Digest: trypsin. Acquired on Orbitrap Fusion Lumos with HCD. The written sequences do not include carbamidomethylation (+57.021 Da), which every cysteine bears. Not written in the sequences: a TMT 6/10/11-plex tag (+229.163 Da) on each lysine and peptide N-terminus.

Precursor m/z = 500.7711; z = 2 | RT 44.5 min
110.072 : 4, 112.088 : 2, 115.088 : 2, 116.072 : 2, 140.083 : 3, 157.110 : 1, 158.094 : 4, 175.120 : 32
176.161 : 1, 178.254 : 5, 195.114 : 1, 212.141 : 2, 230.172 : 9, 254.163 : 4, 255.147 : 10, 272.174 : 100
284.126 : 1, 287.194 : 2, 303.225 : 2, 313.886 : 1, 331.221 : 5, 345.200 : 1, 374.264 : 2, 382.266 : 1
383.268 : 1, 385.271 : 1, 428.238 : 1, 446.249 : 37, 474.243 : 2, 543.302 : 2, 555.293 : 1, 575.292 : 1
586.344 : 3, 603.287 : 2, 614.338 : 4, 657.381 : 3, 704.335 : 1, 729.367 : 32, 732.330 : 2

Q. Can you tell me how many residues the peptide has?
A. 7 residues in total.

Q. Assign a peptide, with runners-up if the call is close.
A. TDPADPR
Conf.: 99%
Other candidates: none found

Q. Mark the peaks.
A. 272.174 = y2; 446.249 = b2; 729.367 = b5; 175.120 = y1; 255.147 = y2-17; 230.172 = cleaved tag; 331.221 = b1; 614.338 = b4; 254.163 = y2-18; 158.094 = y1-17; 586.344 = a4; 303.225 = a1; 543.302 = b3; 112.088 = imm. R-17; 555.293 = y5; 284.126 = int. DPA; 157.110 = y1-18; 428.238 = b2-18

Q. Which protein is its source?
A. Transcriptional regulator, MerR family (Dhaf_0114, B8FZA0), residues 287 to 293.

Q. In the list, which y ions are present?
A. y1, y2 and y5.

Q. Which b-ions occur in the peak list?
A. b1, b2, b3, b4 and b5.